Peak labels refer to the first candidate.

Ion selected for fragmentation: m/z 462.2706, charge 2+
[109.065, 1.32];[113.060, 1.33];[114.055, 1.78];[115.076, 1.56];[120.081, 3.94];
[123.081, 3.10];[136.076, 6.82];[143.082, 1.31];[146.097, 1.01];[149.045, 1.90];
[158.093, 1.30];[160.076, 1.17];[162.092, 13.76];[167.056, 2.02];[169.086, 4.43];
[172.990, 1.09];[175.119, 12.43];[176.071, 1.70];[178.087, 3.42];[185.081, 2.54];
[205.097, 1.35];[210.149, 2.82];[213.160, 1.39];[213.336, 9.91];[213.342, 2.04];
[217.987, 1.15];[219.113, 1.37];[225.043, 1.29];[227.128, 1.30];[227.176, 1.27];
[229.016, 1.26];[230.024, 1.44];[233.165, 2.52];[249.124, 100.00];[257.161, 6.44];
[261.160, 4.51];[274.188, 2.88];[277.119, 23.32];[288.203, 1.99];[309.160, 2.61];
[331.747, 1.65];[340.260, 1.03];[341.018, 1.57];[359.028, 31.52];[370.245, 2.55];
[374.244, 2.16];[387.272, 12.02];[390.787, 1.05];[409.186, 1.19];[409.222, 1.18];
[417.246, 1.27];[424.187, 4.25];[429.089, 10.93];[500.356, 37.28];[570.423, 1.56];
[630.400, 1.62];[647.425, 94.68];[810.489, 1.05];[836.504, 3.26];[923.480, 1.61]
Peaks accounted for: 175.119: y1+ +R | 274.188: y2+ +V | 387.272: y3+ +I | 500.356: y4+ +L | 647.425: y5+ +F | 810.489: y6+ +Y | 114.055: b1+ +(+26)-S | 277.119: b2+ +Y | 424.187: b3+ +F | 158.093: y1-NH3+ | 257.161: y2-NH3+ | 370.245: y3-NH3+ | 630.400: y5-NH3+ | 249.124: a2+ | 213.160: internal IV | 227.176: internal LI | 233.165: internal FL-CO | 261.160: internal FL | 374.244: internal FLI | 120.081: imm F | 136.076: imm Y
Call: (+26)-SYFLIVR
Estimated confidence: highly likely, 85%
Mass error: -1.1 ppm | Intensity explained: 72% | Backbone bonds with an ion: 6 of 6 | From protein: Dynamin-1-like protein (DNM1L, O00429) | Protein positions: 653-659 | Species: Homo sapiens | Measured neutral mass: 922.527 Da

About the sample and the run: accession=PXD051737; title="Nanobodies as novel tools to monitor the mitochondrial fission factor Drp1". The analysed material came from Homo sapiens. Sample details: strain: HEK293; material: cell lysate pull-down (bound fraction); extract: nanotrap immunoprecipitation. Proteins were cut into peptides with trypsin. Spectra were acquired on Q Exactive HF. Charge deconvolution was applied to those fragments whose charge was readable.